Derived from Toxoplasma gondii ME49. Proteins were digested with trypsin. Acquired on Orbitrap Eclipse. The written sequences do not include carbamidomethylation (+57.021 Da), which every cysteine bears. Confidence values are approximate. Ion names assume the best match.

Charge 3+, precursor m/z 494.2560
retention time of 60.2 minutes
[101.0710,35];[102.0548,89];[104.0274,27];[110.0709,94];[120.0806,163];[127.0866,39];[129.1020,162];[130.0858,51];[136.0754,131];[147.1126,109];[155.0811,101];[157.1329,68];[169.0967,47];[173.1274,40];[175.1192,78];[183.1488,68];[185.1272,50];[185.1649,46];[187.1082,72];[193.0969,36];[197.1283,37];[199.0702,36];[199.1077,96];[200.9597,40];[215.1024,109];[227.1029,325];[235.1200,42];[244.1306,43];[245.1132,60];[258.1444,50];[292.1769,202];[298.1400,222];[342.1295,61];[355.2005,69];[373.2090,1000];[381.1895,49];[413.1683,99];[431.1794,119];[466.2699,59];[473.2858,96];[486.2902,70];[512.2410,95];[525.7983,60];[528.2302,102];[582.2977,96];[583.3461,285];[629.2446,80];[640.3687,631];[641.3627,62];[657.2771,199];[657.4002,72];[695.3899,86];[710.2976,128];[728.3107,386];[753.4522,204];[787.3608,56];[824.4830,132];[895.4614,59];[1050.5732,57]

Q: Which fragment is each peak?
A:
y1 +K 147.11
y3 +PE 373.21
y3^2+ 187.11
y4 +L 486.29
y5 +P 583.35
y5^2+ 292.18
y6 +G 640.37
y7 +L 753.45
y8 +A 824.48
y10 +PE 1050.57
y10^2+ 525.80
b2 +VD 215.10
b4 +TD 431.18
b5 +P 528.23
b6 +E 657.28
b7 +A 728.31
y1-18 129.10
y1-17 130.09
y2-18 258.14
y3-18 355.20
b3-18 298.14
b4-18 413.17
b7-18 710.30
int GP-28 127.09
int GP 155.08
int AL-28 157.13
int AL 185.13
int PE-28 199.11
int PE 227.10
int DPE 342.13
immonium E 102.05

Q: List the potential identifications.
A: VDTDPEALGPLPEK (99%)
Further peaks fit a co-eluting peptide: GREAPALEALALNR [z=3] - y1 175.12, y4 473.29, b6 582.30, b7 695.39, b9 895.46